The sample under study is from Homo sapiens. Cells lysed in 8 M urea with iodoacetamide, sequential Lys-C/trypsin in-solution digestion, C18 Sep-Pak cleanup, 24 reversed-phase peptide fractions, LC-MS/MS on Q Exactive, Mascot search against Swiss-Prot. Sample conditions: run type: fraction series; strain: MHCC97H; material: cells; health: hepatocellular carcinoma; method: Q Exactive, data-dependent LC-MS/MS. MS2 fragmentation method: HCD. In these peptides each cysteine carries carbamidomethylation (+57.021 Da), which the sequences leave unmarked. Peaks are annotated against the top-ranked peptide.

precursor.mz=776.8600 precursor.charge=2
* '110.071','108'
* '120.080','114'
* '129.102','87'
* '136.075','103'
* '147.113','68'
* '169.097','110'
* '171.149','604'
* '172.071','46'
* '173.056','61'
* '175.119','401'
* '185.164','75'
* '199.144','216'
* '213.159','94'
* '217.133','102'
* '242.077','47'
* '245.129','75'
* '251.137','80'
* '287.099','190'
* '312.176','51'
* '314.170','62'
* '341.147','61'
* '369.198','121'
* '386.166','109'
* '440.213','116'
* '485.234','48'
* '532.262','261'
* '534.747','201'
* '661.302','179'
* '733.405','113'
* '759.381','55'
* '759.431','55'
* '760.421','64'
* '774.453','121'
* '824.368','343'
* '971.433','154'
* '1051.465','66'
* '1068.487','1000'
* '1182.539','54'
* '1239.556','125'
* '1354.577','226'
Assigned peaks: 1068.487 -> y8; 171.149 -> a2; 175.119 -> y1; 824.368 -> y6; 532.262 -> y4; 1354.577 -> y11; 199.144 -> b2; 534.747 -> y8 2+; 287.099 -> int(N[Deamidated]GN); 661.302 -> y5; 971.433 -> y7; 1239.556 -> y10; 369.198 -> y3; 120.080 -> F immonium; 386.166 -> int(VN[Deamidated]GN); 110.071 -> H immonium; 136.075 -> Y immonium; 217.133 -> int(PF-CO); 245.129 -> int(PF); 1051.465 -> y8-NH3; 314.170 -> b3; 173.056 -> int(N[Deamidated]G); 1182.539 -> y9; 312.176 -> y2; 485.234 -> b5; 172.071 -> int(GN)
Top candidate: VVN[Deamidated]GNPFYEYGHR (prob. 99%)
Chemical formula: C71H97N19O21
Mass error: -3.3 ppm
Protein: Galectin-4 (LGALS4, P56470)
Location: 115-127
Neutral mass: 1551.705 Da
Order not shown by the fragments: none